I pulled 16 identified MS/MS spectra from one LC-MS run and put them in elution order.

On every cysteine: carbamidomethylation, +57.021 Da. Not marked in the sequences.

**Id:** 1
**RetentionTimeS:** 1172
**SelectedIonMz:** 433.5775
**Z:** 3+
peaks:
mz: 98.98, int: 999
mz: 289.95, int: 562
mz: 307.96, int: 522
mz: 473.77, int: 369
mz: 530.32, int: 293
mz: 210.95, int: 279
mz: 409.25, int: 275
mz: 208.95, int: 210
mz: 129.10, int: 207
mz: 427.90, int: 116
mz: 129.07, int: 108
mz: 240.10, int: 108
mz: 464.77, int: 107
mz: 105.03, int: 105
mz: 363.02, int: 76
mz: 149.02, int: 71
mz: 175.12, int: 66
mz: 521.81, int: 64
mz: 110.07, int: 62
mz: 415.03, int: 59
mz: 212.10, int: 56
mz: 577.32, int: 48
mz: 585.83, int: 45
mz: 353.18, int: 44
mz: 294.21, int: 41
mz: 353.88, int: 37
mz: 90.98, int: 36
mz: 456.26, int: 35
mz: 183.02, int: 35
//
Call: (pyro)-QQLETEKKRR
Certainty: 99%
Intensity explained: 32% | Backbone bonds with an ion: 5 of 9 | Observed mass: 1297.711 Da
Peak annotations: [(175.12, "y1"), (212.10, "a2"), (240.10, "b2"), (294.21, "y4^2+"), (353.18, "b3"), (353.88, "y8^3+"), (409.25, "y6^2+"), (427.90, "precursor-17^3+"), (464.77, "y7-18^2+"), (473.77, "y7^2+"), (521.81, "y8-17^2+"), (530.32, "y8^2+"), (585.83, "y9-17^2+")]

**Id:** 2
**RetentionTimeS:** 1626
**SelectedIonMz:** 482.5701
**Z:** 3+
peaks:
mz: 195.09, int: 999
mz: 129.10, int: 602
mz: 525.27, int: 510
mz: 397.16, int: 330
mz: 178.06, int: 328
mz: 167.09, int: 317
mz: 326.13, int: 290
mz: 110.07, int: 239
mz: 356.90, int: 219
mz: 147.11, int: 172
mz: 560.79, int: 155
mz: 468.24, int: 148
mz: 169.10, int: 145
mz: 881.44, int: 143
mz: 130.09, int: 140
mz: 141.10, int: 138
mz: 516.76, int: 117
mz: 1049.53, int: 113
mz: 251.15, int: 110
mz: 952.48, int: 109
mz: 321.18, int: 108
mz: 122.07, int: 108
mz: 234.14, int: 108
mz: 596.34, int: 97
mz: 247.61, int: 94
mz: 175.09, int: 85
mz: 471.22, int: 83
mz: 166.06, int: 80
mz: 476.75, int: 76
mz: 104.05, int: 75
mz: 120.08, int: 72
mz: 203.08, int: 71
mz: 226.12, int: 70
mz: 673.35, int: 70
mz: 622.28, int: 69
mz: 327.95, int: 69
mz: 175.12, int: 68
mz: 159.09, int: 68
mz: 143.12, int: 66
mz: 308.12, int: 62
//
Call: GHMAPAGNNKFSSK
Certainty: 99%
Intensity explained: 82% | Backbone bonds with an ion: 11 of 13 | Observed mass: 1444.688 Da
Peak annotations: [(104.05, "imm(M)"), (110.07, "imm(H)"), (120.08, "imm(F)"), (129.10, "y1-18"), (130.09, "y1-17"), (141.10, "int. AP-28"), (147.11, "y1"), (167.09, "a2"), (169.10, "int. AP"), (175.09, "int. MA-28"), (195.09, "b2"), (203.08, "int. MA"), (226.12, "int. PAG"), (234.14, "y2"), (247.61, "b5^2+"), (308.12, "b3-18"), (321.18, "y3"), (326.13, "b3"), (397.16, "b4"), (468.24, "y4"), (476.75, "y9^2+"), (516.76, "y10-17^2+"), (525.27, "y10^2+"), (560.79, "y11^2+"), (596.34, "y5"), (622.28, "b7"), (881.44, "y8"), (952.48, "y9"), (1049.53, "y10")]

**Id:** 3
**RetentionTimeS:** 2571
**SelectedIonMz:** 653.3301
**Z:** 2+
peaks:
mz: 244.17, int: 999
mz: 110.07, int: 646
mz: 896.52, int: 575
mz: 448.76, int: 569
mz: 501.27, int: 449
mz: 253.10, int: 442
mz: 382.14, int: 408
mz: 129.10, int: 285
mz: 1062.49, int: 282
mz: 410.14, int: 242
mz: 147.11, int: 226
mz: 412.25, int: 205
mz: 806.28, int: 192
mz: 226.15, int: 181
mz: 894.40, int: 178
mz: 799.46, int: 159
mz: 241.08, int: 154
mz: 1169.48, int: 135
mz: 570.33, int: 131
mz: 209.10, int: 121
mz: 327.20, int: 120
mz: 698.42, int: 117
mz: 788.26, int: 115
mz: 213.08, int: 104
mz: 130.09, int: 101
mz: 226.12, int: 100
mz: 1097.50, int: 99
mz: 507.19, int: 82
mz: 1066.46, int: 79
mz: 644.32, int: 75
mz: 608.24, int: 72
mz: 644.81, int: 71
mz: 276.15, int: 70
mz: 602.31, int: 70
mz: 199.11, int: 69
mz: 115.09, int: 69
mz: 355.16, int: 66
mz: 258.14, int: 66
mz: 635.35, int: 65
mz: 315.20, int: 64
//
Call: HLCHQAFPAPK
Certainty: 90%
Intensity explained: 40% | Backbone bonds with an ion: 4 of 10 | Observed mass: 1304.646 Da
Peak annotations: [(110.07, "imm(H)"), (129.10, "y1-18"), (130.09, "y1-17"), (147.11, "y1"), (226.15, "y2-18"), (244.17, "y2"), (315.20, "y3"), (412.25, "y4"), (644.32, "precursor-18^2+"), (644.81, "precursor-17^2+"), (894.40, "b7"), (1062.49, "b9")]

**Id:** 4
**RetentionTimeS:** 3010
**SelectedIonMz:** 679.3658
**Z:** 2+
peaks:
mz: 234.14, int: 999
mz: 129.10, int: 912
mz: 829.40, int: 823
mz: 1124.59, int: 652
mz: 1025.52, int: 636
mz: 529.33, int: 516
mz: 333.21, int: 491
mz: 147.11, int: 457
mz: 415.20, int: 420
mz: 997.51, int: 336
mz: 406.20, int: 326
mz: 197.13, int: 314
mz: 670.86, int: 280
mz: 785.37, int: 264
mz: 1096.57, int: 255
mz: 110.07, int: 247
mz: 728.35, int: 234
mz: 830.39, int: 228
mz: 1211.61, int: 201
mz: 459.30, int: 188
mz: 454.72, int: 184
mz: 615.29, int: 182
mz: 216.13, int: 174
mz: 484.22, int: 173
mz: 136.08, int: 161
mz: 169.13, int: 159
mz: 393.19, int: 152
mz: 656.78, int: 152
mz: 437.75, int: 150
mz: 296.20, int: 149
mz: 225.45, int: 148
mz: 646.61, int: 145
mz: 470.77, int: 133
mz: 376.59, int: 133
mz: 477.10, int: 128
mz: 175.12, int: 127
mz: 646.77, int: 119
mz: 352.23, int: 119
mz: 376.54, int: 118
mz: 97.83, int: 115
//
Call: RNSCPLTPVVSK
Certainty: 90%
Intensity explained: 65% | Backbone bonds with an ion: 5 of 11 | Observed mass: 1356.717 Da
Peak annotations: [(129.10, "y1-18"), (147.11, "y1"), (169.13, "int. PV-28"), (197.13, "int. PV"), (216.13, "y2-18"), (234.14, "y2"), (296.20, "int. PVV"), (333.21, "y3"), (406.20, "b7-18^2+"), (415.20, "b7^2+"), (454.72, "b8-18^2+"), (529.33, "y5"), (728.35, "b6"), (829.40, "b7"), (1025.52, "b9"), (1124.59, "b10"), (1211.61, "b11")]

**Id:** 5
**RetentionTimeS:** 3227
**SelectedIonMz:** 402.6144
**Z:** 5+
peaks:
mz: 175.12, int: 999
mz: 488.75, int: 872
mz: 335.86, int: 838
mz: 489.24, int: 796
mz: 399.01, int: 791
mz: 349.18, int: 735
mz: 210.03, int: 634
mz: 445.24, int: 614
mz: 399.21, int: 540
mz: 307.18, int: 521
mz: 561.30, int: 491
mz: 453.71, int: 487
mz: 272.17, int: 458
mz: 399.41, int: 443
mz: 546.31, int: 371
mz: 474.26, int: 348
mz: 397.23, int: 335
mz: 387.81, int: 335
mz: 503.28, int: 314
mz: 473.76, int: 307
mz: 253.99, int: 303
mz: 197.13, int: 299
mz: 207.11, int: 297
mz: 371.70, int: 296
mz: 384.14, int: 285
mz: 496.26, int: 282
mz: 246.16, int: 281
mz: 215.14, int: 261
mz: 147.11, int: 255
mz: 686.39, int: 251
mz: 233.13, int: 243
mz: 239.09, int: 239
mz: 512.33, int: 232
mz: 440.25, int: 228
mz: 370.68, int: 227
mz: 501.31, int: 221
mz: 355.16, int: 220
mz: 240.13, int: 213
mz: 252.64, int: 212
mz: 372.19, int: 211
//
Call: GGLRKPEASHSFENRAPR
Certainty: 90%
Intensity explained: 35% | Backbone bonds with an ion: 7 of 17 | Observed mass: 2008.036 Da
Peak annotations: [(175.12, "y1"), (272.17, "y2"), (307.18, "y5^2+"), (371.70, "y6^2+"), (399.01, "precursor-18^5+"), (399.21, "precursor-17^5+"), (399.41, "precursor-17^5+ isotope"), (445.24, "y7^2+"), (488.75, "y8^2+"), (512.33, "b5")]

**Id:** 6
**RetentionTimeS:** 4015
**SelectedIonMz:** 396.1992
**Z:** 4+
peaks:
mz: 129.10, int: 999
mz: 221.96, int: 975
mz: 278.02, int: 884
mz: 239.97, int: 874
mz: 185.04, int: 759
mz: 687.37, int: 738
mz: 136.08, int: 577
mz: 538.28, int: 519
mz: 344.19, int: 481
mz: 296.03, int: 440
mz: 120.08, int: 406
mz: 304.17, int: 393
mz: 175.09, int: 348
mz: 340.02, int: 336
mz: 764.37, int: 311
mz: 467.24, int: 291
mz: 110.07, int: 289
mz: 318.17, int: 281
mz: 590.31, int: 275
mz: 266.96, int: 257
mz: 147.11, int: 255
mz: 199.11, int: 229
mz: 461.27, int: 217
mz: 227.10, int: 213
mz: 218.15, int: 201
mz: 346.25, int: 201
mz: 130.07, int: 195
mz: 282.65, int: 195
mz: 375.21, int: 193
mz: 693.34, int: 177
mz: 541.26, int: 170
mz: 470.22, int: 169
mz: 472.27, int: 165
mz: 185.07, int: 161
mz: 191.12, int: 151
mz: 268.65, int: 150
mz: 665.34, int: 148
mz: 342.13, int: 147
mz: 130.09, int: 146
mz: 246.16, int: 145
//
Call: MAFRYPEPEDKAK
Certainty: 99%
Intensity explained: 46% | Backbone bonds with an ion: 6 of 12 | Observed mass: 1580.768 Da
Peak annotations: [(120.08, "imm(F)"), (129.10, "y1-18"), (130.09, "y1-17"), (136.08, "imm(Y)"), (147.11, "y1"), (175.09, "a2"), (185.07, "b2-18"), (218.15, "y2"), (342.13, "int. PED"), (344.19, "y6^2+"), (346.25, "y3"), (375.21, "int. AFR"), (461.27, "y4"), (467.24, "int. FRY"), (470.22, "int. PEDK"), (538.28, "int. AFRY"), (541.26, "int. PEDKA"), (590.31, "y5"), (687.37, "y6")]

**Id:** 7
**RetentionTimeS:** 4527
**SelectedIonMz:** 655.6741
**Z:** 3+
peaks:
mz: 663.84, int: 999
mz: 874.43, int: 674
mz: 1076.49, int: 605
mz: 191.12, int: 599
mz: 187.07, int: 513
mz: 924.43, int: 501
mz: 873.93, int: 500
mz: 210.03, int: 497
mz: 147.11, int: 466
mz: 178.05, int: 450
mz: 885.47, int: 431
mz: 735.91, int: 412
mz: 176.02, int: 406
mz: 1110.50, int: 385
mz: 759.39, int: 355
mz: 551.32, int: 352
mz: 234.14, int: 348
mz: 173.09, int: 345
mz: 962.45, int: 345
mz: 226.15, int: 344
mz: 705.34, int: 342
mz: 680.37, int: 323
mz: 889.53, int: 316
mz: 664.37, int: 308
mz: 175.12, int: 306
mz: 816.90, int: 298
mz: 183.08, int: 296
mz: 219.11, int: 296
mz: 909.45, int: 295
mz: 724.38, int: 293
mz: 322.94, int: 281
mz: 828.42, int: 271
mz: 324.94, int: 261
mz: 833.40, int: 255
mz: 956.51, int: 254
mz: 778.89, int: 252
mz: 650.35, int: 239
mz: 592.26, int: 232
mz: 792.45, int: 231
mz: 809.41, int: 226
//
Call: FRQCLQENPKFLQEK
Certainty: 99%
Intensity explained: 19% | Backbone bonds with an ion: 7 of 14 | Observed mass: 1964.000 Da
Peak annotations: [(147.11, "y1"), (592.26, "b4"), (664.37, "y5"), (705.34, "b5"), (833.40, "b6"), (889.53, "y7"), (962.45, "b7"), (1076.49, "b8")]

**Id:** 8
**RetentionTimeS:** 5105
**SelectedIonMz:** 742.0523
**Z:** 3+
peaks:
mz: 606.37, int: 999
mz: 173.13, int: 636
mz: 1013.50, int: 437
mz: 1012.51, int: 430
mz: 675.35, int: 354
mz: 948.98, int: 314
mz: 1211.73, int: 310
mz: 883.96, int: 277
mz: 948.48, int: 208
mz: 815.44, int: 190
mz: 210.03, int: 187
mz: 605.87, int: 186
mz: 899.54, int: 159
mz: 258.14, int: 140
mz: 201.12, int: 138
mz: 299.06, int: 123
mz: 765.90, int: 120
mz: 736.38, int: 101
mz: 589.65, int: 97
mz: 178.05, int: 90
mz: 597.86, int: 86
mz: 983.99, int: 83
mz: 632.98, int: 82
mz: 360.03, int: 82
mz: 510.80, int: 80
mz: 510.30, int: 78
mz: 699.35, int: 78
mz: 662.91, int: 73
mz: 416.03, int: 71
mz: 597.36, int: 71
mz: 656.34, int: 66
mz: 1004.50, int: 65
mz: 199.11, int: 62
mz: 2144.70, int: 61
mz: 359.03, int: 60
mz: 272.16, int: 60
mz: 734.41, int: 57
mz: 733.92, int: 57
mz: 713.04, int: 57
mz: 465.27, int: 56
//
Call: SLGAEHVITEEELRRPEMK
Certainty: 90%
Intensity explained: 46% | Backbone bonds with an ion: 8 of 18 | Observed mass: 2223.135 Da
Peak annotations: [(173.13, "a2"), (201.12, "b2"), (258.14, "b3"), (465.27, "y7^2+"), (656.34, "y16^3+"), (675.35, "y17^3+"), (713.04, "y18^3+"), (736.38, "precursor-17^3+"), (765.90, "y12^2+"), (815.44, "y13^2+"), (883.96, "y14^2+"), (948.48, "y15^2+"), (948.98, "y15^2+ isotope"), (983.99, "y16^2+"), (1012.51, "y17^2+")]

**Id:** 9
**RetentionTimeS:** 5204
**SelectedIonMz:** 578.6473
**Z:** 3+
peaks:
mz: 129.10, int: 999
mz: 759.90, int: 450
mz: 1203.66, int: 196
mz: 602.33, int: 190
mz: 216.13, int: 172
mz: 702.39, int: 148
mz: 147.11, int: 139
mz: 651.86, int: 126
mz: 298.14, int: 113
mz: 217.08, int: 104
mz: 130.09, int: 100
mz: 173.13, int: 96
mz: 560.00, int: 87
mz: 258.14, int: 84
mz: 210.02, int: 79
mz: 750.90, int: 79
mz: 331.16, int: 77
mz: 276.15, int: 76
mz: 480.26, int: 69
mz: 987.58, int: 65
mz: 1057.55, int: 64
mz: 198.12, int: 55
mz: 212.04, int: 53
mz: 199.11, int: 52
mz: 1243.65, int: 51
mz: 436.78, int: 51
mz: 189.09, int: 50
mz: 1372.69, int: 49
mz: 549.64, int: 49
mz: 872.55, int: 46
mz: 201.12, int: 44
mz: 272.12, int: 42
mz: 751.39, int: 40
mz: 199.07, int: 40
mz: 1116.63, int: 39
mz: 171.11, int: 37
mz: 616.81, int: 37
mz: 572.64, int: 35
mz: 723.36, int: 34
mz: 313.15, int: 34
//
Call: SKDTVSEDTIRLIEK
Certainty: 99%
Intensity explained: 84% | Backbone bonds with an ion: 11 of 14 | Observed mass: 1732.920 Da
Peak annotations: [(129.10, "y1-18"), (130.09, "y1-17"), (147.11, "y1"), (173.13, "int. TV-28"), (189.09, "int. DT-28"), (198.12, "b2-18"), (199.07, "int. DT-18"), (199.11, "b2-17"), (201.12, "int. TV"), (216.13, "b2"), (217.08, "int. DT"), (258.14, "y2-18"), (276.15, "y2"), (313.15, "b3-18"), (331.16, "b3"), (436.78, "y7^2+"), (549.64, "y14^3+"), (572.64, "precursor-18^3+"), (602.33, "y10^2+"), (616.81, "b11^2+"), (651.86, "y11^2+"), (702.39, "y12^2+"), (750.90, "y13-18^2+"), (751.39, "y13-17^2+"), (759.90, "y13^2+"), (872.55, "y7"), (987.58, "y8"), (1116.63, "y9"), (1203.66, "y10")]

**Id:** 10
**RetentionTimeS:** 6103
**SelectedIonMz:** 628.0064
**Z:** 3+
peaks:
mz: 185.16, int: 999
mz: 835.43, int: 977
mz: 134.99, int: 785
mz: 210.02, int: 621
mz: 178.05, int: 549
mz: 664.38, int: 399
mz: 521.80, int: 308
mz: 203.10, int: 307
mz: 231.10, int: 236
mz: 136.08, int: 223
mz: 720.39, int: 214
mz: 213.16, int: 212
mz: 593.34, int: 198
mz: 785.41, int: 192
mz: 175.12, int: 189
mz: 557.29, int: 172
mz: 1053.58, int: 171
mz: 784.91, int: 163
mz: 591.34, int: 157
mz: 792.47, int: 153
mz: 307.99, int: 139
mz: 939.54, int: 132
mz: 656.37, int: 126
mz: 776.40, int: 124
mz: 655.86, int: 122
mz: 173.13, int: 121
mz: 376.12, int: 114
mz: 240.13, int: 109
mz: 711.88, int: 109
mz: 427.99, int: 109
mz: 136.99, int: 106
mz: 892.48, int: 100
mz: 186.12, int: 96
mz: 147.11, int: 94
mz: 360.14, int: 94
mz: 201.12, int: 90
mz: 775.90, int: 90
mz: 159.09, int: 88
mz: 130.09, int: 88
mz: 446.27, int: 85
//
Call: VITEEEKNFKAFASLR
Certainty: 99%
Intensity explained: 62% | Backbone bonds with an ion: 12 of 15 | Observed mass: 1880.997 Da
Peak annotations: [(173.13, "int. SL-28"), (175.12, "y1"), (185.16, "a2"), (201.12, "int. SL"), (203.10, "int. TE-28"), (213.16, "b2"), (231.10, "int. TE"), (360.14, "int. TEE"), (446.27, "y4"), (557.29, "y14^3+"), (591.34, "y10^2+"), (593.34, "y5"), (655.86, "y11^2+"), (656.37, "y11^2+ isotope"), (664.38, "y6"), (711.88, "y12-17^2+"), (720.39, "y12^2+"), (775.90, "y13-18^2+"), (776.40, "y13-17^2+"), (784.91, "y13^2+"), (785.41, "y13^2+ isotope"), (792.47, "y7"), (835.43, "y14^2+"), (939.54, "y8"), (1053.58, "y9")]

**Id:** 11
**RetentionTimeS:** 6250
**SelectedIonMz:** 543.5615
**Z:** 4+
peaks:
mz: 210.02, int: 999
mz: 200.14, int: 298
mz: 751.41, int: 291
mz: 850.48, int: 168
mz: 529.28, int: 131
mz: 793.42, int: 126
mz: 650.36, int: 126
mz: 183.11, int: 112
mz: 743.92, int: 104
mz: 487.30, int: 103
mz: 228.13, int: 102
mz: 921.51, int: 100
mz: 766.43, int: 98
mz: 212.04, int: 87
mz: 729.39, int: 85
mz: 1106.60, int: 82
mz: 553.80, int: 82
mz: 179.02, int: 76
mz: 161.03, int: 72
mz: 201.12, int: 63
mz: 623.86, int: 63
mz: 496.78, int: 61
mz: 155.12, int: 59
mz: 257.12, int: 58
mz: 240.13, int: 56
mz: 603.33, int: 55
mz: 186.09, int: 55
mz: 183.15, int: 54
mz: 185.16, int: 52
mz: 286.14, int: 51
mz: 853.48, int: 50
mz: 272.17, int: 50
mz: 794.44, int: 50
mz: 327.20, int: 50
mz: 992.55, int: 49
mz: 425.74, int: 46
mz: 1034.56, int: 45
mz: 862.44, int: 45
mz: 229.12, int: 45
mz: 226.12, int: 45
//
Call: NLVEKTPALVNAAVTYSKPR
Certainty: 99%
Intensity explained: 51% | Backbone bonds with an ion: 14 of 19 | Observed mass: 2170.217 Da
Peak annotations: [(183.11, "int. VT-18"), (186.09, "int. NA"), (200.14, "a2"), (201.12, "int. VT"), (228.13, "b2"), (229.12, "int. VE"), (257.12, "int. NAA"), (272.17, "y2"), (327.20, "b3"), (425.74, "y7^2+"), (487.30, "y4"), (496.78, "y9^2+"), (553.80, "y10^2+"), (603.33, "y11^2+"), (650.36, "y5"), (743.92, "y14^2+"), (751.41, "y6"), (794.44, "y15^2+"), (850.48, "y7"), (853.48, "b8"), (921.51, "y8"), (992.55, "y9"), (1106.60, "y10")]

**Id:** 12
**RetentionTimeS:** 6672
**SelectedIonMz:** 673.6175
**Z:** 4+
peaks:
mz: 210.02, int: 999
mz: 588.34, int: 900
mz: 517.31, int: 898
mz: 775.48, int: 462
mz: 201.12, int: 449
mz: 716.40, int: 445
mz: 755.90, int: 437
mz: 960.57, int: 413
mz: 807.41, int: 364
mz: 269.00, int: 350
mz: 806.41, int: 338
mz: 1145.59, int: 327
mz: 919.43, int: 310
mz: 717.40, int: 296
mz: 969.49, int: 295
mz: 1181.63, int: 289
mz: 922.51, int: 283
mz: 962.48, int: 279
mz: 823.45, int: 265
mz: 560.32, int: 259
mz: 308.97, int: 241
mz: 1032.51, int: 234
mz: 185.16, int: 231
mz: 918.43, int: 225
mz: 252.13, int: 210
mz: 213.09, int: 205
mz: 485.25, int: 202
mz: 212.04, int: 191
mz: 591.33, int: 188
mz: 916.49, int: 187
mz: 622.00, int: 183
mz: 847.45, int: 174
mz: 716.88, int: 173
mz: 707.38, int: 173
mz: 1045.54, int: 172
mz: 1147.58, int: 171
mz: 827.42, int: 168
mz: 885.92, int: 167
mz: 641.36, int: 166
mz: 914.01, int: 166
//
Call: IVHDYRQGIVPPGLTENELWRAK
Certainty: 90%
Intensity explained: 26% | Backbone bonds with an ion: 7 of 22 | Observed mass: 2690.441 Da
Peak annotations: [(185.16, "a2"), (201.12, "y2-17"), (252.13, "int. PPG"), (485.25, "b8^2+"), (560.32, "y4"), (591.33, "b10^2+"), (707.38, "y12^2+"), (716.88, "b13^2+"), (755.90, "y13^2+"), (916.49, "y7"), (969.49, "b8"), (1045.54, "y8"), (1181.63, "b10")]

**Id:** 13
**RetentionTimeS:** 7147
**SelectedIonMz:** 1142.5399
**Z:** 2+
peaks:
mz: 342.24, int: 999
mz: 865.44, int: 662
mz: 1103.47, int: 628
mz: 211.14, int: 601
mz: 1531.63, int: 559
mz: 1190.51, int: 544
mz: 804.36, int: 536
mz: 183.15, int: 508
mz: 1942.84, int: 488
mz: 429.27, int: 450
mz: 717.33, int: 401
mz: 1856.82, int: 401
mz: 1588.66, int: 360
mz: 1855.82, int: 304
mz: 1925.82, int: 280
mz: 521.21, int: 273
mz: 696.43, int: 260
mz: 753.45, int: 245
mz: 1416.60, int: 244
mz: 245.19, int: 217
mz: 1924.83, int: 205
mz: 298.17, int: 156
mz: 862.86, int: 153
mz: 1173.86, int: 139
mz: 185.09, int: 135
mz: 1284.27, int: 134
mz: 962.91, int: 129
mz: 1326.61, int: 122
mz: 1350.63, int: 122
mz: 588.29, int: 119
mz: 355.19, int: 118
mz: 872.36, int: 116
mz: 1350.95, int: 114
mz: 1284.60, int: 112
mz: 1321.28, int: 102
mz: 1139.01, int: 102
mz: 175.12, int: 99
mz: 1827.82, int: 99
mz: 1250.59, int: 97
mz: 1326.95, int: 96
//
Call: RAGMATESPSDSPEDGPGLSPLL
Certainty: 99%
Intensity explained: 80% | Backbone bonds with an ion: 11 of 22 | Observed mass: 2283.065 Da
Peak annotations: [(183.15, "int. PL-28"), (185.09, "int. SP"), (211.14, "int. PL"), (245.19, "y2"), (298.17, "int. LSP"), (342.24, "y3"), (355.19, "int. PGLS"), (429.27, "y4"), (588.29, "b6"), (696.43, "y7"), (717.33, "b7"), (753.45, "y8"), (804.36, "b8"), (862.86, "b18-18^2+"), (962.91, "b20-18^2+"), (1103.47, "b11"), (1190.51, "b12"), (1416.60, "b14"), (1531.63, "b15"), (1588.66, "b16"), (1827.82, "a19"), (1855.82, "b19"), (1856.82, "b19 isotope"), (1924.83, "b20-18"), (1925.82, "b20-17"), (1942.84, "b20")]

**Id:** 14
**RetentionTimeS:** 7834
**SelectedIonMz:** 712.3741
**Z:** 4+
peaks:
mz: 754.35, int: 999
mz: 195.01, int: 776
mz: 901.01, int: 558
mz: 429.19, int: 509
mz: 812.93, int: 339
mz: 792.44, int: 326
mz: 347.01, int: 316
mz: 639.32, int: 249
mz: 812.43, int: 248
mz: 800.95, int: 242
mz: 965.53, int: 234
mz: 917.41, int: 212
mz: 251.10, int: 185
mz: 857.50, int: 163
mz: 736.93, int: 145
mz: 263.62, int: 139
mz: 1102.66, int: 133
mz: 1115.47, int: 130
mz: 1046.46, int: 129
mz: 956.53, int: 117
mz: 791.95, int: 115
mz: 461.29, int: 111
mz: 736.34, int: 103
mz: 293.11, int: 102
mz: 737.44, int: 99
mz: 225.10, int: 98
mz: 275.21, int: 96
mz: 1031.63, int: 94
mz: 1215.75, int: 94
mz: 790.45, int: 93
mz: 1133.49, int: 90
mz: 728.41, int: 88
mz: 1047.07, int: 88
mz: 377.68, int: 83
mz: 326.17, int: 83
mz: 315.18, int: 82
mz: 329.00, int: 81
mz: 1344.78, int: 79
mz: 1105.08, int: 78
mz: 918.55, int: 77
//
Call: HSFGPLDYESLQQELALKETVWKK
Certainty: 99%
Intensity explained: 72% | Backbone bonds with an ion: 17 of 23 | Observed mass: 2845.467 Da
Peak annotations: [(225.10, "b2"), (263.62, "b5^2+"), (275.21, "y2"), (293.11, "int. YE"), (315.18, "int. WK"), (326.17, "int. PLD"), (377.68, "b7^2+"), (429.19, "b4"), (461.29, "y3"), (639.32, "b6"), (728.41, "y12-17^2+"), (736.34, "b7-18"), (736.93, "y12^2+"), (754.35, "b7"), (790.45, "y6"), (791.95, "y13-18^2+"), (792.44, "y13-17^2+"), (800.95, "y13^2+"), (857.50, "y14^2+"), (901.01, "y15^2+"), (917.41, "b8"), (956.53, "y16-18^2+"), (965.53, "y16^2+"), (1031.63, "y8"), (1046.46, "b9"), (1047.07, "y17^2+"), (1102.66, "y9"), (1115.47, "b10-18"), (1133.49, "b10"), (1215.75, "y10"), (1344.78, "y11")]

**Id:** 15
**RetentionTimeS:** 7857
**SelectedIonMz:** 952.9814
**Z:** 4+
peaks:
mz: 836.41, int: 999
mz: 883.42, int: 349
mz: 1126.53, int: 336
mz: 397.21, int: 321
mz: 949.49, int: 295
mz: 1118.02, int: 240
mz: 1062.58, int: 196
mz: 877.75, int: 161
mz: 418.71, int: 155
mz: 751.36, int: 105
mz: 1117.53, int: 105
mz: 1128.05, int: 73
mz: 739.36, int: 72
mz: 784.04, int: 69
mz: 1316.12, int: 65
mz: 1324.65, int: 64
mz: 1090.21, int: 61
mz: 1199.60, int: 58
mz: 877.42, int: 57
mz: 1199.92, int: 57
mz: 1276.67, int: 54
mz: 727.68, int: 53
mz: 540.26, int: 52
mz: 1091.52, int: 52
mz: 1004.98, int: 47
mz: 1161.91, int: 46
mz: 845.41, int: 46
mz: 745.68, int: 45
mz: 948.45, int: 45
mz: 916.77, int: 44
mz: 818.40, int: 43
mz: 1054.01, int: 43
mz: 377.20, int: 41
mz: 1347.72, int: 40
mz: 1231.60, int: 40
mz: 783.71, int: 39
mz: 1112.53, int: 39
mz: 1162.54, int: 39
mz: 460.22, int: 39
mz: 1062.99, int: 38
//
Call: QDLPKDCFIIYQGHHGDVGAPIADVILPGAAYTEK
Certainty: 90%
Intensity explained: 80% | Backbone bonds with an ion: 13 of 34 | Observed mass: 3807.896 Da
Peak annotations: [(377.20, "y3"), (397.21, "int. PIAD"), (418.71, "y8^2+"), (460.22, "int. PGAAY"), (540.26, "y4"), (727.68, "b19^3+"), (739.36, "y7"), (751.36, "b20^3+"), (783.71, "b21^3+"), (784.04, "b21^3+ isotope"), (818.40, "y8-18"), (836.41, "y8"), (883.42, "b24^3+"), (949.49, "y9"), (1062.58, "y10"), (1117.53, "b9"), (1118.02, "b20-17^2+"), (1126.53, "b20^2+"), (1199.60, "y24-18^2+"), (1231.60, "b22^2+"), (1276.67, "y12"), (1316.12, "b24-17^2+"), (1347.72, "y13")]

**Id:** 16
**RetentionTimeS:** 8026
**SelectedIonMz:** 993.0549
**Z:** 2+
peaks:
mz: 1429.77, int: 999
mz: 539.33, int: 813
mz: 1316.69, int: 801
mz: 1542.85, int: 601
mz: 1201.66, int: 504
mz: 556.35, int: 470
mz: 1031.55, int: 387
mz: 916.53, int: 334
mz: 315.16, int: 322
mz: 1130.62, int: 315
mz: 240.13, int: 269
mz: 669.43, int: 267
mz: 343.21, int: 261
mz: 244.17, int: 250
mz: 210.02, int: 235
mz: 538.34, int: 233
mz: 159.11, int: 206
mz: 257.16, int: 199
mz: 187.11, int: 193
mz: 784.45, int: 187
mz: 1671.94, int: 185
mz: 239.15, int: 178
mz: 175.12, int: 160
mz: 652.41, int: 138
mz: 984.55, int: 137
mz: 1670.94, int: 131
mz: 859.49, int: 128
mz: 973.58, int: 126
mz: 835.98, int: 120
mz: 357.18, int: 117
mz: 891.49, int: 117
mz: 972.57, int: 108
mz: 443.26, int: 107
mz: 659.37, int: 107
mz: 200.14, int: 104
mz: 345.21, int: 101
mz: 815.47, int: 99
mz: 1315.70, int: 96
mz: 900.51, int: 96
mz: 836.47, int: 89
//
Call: SVQKLLDAVDTYIPVPAR
Certainty: 99%
Intensity explained: 81% | Backbone bonds with an ion: 14 of 17 | Observed mass: 1984.095 Da
Peak annotations: [(159.11, "a2"), (175.12, "y1"), (187.11, "b2"), (257.16, "int. QK"), (315.16, "b3"), (343.21, "y3"), (443.26, "b4"), (538.34, "b5-18"), (539.33, "y5"), (556.35, "b5"), (652.41, "y6"), (669.43, "b6"), (784.45, "b7"), (815.47, "y7"), (835.98, "y15^2+"), (891.49, "y16-17^2+"), (916.53, "y8"), (984.55, "precursor-17^2+"), (1031.55, "y9"), (1130.62, "y10"), (1201.66, "y11"), (1315.70, "b12-18"), (1316.69, "y12"), (1429.77, "y13"), (1542.85, "y14"), (1670.94, "y15"), (1671.94, "y15 isotope")]

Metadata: The study covers Homo sapiens and Mus musculus. The digestion used trypsin. Tandem mass spectra were obtained on Q Exactive.